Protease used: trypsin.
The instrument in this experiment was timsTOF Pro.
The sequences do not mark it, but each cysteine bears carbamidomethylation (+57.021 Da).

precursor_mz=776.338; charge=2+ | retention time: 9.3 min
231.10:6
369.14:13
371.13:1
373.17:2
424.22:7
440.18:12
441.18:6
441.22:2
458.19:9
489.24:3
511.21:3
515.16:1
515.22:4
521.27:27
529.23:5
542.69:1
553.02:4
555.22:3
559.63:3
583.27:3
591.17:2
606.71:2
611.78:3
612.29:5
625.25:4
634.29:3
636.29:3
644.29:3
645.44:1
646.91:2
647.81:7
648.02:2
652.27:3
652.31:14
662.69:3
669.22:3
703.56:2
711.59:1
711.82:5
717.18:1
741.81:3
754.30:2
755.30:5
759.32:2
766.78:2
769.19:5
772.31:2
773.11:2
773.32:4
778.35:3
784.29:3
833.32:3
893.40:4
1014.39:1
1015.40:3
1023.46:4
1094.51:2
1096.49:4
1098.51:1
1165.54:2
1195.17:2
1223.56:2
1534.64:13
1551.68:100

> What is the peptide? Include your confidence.
EEAGAANEQMPYNK, confident

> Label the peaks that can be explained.
* 231.10 = a2
* 369.14 = b4-H2O
* 424.22 = y3
* 440.18 = b5-H2O
* 458.19 = b5
* 511.21 = b6-H2O
* 521.27 = y4
* 529.23 = b6
* 583.27 = y10(2+)
* 611.78 = y11(2+)
* 625.25 = b7-H2O
* 652.31 = y5
* 711.82 = y13(2+)
* 754.30 = b8-H2O
* 755.30 = b8-NH3
* 772.31 = b8
* 1014.39 = b10-NH3
* 1023.46 = y8
* 1094.51 = y9
* 1165.54 = y10
* 1551.68 = precursor